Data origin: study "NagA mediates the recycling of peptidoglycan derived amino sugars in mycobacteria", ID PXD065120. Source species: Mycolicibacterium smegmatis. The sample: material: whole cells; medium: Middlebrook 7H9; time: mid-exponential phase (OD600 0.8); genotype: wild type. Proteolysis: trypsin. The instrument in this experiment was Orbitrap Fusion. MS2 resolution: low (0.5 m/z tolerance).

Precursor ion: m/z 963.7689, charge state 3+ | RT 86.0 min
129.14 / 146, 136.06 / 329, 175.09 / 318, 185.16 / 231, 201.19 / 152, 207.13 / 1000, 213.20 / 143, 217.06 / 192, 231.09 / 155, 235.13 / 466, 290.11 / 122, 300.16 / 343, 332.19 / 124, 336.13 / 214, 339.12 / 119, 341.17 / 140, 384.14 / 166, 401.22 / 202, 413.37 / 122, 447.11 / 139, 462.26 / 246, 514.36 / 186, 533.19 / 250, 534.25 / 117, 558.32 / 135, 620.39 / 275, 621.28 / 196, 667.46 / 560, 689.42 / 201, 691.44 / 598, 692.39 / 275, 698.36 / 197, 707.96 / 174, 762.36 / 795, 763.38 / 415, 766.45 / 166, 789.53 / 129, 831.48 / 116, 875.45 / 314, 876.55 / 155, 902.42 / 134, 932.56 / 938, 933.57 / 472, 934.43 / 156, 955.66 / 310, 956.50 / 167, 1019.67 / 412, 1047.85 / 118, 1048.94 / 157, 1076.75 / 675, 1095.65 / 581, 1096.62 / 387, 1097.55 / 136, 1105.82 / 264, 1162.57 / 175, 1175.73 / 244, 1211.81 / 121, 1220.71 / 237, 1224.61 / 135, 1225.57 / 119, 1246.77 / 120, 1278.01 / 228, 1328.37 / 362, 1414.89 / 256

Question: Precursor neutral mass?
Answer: 2888.285 Da [(m/z − 1.00728) × 3].

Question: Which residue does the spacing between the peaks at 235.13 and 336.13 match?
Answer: A gap of 101.00 fits threonine (T), residue mass 101.05.

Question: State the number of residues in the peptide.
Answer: Its length is 26 residues.

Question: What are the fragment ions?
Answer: 175.09 -> y1 | 462.26 -> y3 | 533.19 -> y4 | 620.39 -> y5 | 691.44 -> y6 | 762.36 -> y7 | 875.45 -> y8 | 932.56 -> y9 | 1095.65 -> y10 | 1224.61 -> y11 | 955.66 -> y17^2+ | 1047.85 -> y19^2+ | 1162.57 -> y21^2+ | 1278.01 -> y23^2+ | 1328.37 -> y24^2+ | 235.13 -> b2 | 336.13 -> b3 | 341.17 -> b6^2+ | 207.13 -> a2 | 136.06 -> imm Y | 534.25 -> y4 iso1 | 692.39 -> y6 iso1 | 763.38 -> y7 iso1 | 876.55 -> y8 iso1 | 933.57 -> y9 iso1 | 1096.62 -> y10 iso1 | 1225.57 -> y11 iso1

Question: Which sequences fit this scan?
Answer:
#1 SFTDDDDALRQANDTEYGLAASAWTR, 99%

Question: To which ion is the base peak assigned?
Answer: mz=207.13; ion=a2; description=the first 2 residues (SF), charge 1+, minus CO

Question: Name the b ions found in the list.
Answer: b2, b3 and b6.

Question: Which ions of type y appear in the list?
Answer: y1, y3, y4, y5, y6, y7, y8, y9, y10, y11, y17, y19, y21, y23 and y24.